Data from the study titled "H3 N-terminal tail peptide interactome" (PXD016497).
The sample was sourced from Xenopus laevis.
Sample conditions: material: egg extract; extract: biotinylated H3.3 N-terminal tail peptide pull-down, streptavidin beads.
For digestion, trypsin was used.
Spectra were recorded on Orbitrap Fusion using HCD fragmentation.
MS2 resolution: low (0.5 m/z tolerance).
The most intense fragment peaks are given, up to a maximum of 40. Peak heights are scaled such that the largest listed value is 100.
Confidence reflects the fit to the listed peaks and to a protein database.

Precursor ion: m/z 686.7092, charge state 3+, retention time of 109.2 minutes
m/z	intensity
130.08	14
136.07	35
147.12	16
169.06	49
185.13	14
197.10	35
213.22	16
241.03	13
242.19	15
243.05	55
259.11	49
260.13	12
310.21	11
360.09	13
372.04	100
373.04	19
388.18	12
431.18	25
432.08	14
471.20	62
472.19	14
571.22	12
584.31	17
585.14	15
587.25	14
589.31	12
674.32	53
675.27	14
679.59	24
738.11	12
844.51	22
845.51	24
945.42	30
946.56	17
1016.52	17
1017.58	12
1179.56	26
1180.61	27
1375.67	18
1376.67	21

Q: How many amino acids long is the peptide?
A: Its length is 19 residues.

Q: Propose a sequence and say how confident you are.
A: [Acetyl]-AEEVIVPVYATGISAQLQK
P(correct): 98%

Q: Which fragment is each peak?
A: y1-NH3 = 130.08, immonium Y = 136.07, y1 = 147.12, b2 = 243.05, y4++ = 259.11, b3 = 372.04, b3 M+1 = 373.04, y3 = 388.18, b4 = 471.20, b4 M+1 = 472.19, b5 = 584.31, y5 = 587.25, y6 = 674.32, y6 M+1 = 675.27, y14++ = 738.11, y8 = 844.51, y9 = 945.42, y9 M+1 = 946.56, y10 = 1016.52, y10 M+1 = 1017.58, y11 = 1179.56, y13 = 1375.67

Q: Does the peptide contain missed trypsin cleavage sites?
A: No, none.

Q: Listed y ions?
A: y1, y3, y4, y5, y6, y8, y9, y10, y11, y13 and y14.

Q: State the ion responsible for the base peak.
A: Peak m/z 372.04 -> b3: the first 3 residues (AEE), charge 1+.